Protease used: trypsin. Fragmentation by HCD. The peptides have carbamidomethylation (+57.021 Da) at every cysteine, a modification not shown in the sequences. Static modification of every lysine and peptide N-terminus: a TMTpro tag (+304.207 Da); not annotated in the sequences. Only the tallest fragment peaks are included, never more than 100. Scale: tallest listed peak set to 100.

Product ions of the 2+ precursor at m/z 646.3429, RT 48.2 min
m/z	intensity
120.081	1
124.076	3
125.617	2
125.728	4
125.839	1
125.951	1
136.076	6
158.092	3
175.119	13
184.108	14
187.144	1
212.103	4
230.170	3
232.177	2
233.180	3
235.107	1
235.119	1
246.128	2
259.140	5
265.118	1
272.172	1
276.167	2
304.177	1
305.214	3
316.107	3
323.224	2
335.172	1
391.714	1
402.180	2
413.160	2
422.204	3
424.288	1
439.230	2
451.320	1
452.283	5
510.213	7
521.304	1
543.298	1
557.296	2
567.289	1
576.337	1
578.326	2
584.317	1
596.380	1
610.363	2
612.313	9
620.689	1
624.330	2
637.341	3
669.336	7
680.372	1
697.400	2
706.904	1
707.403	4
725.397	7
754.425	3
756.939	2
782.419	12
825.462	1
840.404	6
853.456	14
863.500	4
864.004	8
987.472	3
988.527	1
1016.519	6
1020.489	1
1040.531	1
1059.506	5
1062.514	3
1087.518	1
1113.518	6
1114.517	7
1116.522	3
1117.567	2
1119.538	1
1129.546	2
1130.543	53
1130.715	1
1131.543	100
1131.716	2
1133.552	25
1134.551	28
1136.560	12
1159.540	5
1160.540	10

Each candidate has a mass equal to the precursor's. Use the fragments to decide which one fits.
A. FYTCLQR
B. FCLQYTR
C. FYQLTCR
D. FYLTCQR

FCLQYTR, candidate B. In terms of matched b and y ions, the counts are 4 for A, 12 for B, 4 for C and 4 for D.

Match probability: 99%
What each peak is: 853.456 b4, 175.119 y1, 612.313 b2, 725.397 b3, 136.076 immonium Y, 840.404 y6, 1016.519 b5, 452.283 b1, 259.140 y2-NH3, 158.092 y1-NH3, 637.341 prec-H2O 2+, 422.204 y3-NH3, 305.214 tag ion, 1117.567 b6, 439.230 y3, 276.167 y2, 697.400 a3, 825.462 a4, 424.288 a1, 680.372 y5, 567.289 y4, 120.081 immonium F, 988.527 a5, 584.317 a2